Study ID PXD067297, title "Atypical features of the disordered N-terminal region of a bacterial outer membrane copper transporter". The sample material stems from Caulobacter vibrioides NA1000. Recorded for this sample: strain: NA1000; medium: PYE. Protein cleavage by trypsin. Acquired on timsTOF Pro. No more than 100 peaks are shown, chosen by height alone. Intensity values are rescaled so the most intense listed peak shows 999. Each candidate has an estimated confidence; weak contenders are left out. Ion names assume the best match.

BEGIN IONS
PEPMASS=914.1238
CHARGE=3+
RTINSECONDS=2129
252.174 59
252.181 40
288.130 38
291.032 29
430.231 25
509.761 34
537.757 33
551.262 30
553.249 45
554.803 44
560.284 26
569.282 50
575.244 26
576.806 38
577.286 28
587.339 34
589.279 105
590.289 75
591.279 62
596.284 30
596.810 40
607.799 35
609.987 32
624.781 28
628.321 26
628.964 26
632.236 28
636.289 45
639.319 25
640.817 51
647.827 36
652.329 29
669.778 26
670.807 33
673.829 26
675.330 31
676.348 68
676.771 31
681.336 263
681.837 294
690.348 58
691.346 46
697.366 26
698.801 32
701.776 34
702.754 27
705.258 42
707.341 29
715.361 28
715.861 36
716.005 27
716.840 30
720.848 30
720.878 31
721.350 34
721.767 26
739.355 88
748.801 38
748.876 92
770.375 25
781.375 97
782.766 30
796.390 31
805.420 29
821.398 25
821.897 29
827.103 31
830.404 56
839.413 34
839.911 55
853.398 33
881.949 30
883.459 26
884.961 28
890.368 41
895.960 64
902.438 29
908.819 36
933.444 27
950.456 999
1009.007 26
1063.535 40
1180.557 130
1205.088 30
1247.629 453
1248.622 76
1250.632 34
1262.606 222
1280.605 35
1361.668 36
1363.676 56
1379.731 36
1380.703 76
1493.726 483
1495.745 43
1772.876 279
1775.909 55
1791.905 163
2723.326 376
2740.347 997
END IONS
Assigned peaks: 853.398 [y8], 950.456 [y9], 1063.535 [y10], 1247.629 [y12], 1361.668 [y13], 681.336 [y13 2+], 628.321 [b6], 1280.605 [b11], 640.817 [b11 2+], 690.348 [b12 2+], 1493.726 [b13], 839.413 [b15 2+], 895.960 [b16 2+], 933.444 [y9-NH3], 1205.088 [y22-H2O 2+], 1262.606 [b11-H2O], 681.837 [b12-NH3 2+], 830.404 [b15-H2O 2+], 1772.876 [b16-H2O], 2740.347 [precursor], 839.911 [b15 2+ isotope], 1248.622 [y12 isotope]
Top candidate: AELKGEM[Oxidation]LQYTVNPSIPASTFNADK, 90%
PTMs: oxidation on M7; Calculated mass: 2739.3425 Da; Share of listed intensity explained: 56%; Backbone bonds with an ion: 7 of 24; Source protein: TonB dependent receptor (CCNA_03615, A0A0H3CDK2); Measured neutral mass: 2739.350 Da; Residues whose order the peaks leave open: A1-E6, M7-T11, P14-S15, A18-K25